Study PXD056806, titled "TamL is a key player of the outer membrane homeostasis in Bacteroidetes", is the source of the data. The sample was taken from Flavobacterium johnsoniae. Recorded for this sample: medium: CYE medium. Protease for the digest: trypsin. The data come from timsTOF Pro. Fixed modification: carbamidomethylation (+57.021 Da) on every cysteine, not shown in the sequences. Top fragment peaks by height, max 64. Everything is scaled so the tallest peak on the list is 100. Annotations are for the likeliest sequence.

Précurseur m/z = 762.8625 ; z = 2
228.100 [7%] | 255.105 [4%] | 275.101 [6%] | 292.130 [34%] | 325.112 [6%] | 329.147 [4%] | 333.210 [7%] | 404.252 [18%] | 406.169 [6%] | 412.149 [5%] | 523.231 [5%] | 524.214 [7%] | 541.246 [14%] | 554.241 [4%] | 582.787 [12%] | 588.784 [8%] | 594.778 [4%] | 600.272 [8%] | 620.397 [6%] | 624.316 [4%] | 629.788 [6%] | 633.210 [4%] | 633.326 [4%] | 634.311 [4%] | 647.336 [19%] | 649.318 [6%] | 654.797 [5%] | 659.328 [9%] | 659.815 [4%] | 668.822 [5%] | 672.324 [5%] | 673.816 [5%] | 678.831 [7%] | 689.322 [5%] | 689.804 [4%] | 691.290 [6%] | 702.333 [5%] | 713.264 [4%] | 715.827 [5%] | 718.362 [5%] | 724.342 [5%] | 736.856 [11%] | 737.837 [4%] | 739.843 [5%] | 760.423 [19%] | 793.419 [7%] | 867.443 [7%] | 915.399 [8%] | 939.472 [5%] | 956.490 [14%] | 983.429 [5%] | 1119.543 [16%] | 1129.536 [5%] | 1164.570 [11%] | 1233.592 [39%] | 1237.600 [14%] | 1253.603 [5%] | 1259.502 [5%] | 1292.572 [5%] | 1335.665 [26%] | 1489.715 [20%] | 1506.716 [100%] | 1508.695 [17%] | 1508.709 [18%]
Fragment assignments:
333.210	y3 +VSK
404.252	y4 +A
793.419	y7 +QNF
956.490	y8 +Y
1119.543	y9 +Y
1233.592	y10 +N
292.130	b2 +YQ
406.169	b3 +N
939.472	y8-NH3
672.324	y11-H2O++
275.101	b2-NH3
Matches:
1. YQNYYQNFAVSK [99%]
Modifications: none; Elemental formula: C71H97N17O21; Monoisotopic mass: 1523.7045 Da; Precursor mass error: +3.9 ppm; Organism: Flavobacterium johnsoniae; Specificity: one end was not made by the enzyme; Order not shown by the fragments: Y1-Q2, Q6-F8, V10-K12